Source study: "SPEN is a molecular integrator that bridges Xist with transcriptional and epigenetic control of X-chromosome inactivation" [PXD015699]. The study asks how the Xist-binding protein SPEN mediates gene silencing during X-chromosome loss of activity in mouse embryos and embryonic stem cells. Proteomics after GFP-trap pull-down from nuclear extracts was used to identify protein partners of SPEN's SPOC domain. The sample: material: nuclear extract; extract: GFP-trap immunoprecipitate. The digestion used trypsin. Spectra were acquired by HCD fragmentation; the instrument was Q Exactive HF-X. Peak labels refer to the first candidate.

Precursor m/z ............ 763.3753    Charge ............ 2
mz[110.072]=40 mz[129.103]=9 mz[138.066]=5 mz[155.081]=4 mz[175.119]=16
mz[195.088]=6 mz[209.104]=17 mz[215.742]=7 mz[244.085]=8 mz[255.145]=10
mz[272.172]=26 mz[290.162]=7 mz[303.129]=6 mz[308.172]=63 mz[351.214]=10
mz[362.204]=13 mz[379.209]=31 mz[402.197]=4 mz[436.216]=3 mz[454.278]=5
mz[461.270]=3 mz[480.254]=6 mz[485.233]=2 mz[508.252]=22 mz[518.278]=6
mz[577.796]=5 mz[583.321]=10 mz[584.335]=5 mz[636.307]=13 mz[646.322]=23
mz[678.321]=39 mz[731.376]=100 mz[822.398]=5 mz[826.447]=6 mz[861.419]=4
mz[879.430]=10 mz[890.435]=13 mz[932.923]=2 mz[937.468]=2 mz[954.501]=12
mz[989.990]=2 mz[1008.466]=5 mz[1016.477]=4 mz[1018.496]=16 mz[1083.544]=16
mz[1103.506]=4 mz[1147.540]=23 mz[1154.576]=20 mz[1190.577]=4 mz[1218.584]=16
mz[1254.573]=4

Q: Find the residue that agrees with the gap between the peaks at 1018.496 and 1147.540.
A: Gap: 129.044 | Match: glutamate (E) | Residue mass: 129.043

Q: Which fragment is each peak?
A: 175.119 y1 | 272.172 y2 | 518.278 y4 | 890.435 y7 | 1018.496 y8 | 1147.540 y9 | 1218.584 y10 | 678.321 y11 2+ | 308.172 b3 | 379.209 b4 | 508.252 b5 | 636.307 b6 | 879.430 b8 | 1008.466 b9 | 1254.573 b11 | 255.145 y2-NH3 | 454.278 y4-CH4SO | 583.321 y5-CH4SO | 954.501 y8-CH4SO | 1083.544 y9-CH4SO | 1154.576 y10-CH4SO | 646.322 y11-CH4SO 2+ | 290.162 b3-H2O | 861.419 b8-H2O | 1190.577 b11-CH4SO | 351.214 a4 | 480.254 a5 | 731.376 p-CH4SO 2+ | 195.088 int. GH | 209.104 int. HA | 110.072 imm. H

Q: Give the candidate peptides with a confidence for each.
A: LGHAEQKDEM[Oxidation]VPR
Probability correct: 0.99
Probably co-isolated: SGNYSGHSEGISSSR (2+), giving 436.216 y4 | 822.398 y8 | 1016.477 y10 | 1103.506 y11